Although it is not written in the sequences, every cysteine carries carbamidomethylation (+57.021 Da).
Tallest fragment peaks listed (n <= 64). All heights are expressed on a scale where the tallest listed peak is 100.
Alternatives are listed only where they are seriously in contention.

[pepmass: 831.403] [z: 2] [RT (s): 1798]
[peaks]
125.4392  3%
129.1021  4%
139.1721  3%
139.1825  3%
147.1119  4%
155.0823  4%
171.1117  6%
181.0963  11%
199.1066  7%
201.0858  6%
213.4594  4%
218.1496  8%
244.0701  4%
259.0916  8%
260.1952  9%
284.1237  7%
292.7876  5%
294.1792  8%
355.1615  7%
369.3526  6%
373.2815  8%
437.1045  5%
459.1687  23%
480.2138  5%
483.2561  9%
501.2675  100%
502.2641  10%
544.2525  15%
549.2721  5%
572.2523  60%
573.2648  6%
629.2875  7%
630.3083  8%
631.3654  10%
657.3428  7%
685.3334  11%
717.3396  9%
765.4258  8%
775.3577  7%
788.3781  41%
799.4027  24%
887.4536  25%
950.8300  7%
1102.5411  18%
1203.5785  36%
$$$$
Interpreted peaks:
  129.1021 y1-H2O
  147.1119 y1
  155.0823 int. PG
  171.1117 a2
  181.0963 b2-H2O
  199.1066 b2
  201.0858 int. EA
  218.1496 y2
  284.1237 int. EPG
  294.1792 b3-H2O
  355.1615 int. PGEA
  483.2561 y5-H2O
  501.2675 y5
  629.2875 b6-H2O
  630.3083 y6
  717.3396 y7
  775.3577 b7
  788.3781 y8
  799.4027 prec-CH4SO++
  887.4536 y9
  1102.5411 y11
  1203.5785 y12
Shortlist:
1) PTLM[Oxidation]TSQVASEPGEAK | 0.99
Modified residues: oxidation on M4
Formula: C69H116N18O27S
Bonds covered: 10 of 15
Protein's organism: Homo sapiens
Neutral mass: 1660.791 Da
Stretches of unproven order: P1-T2, L3-M4, S6-Q7, P12-E14

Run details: Taxonomy: Homo sapiens. The technique used to fragment the peptides was HCD.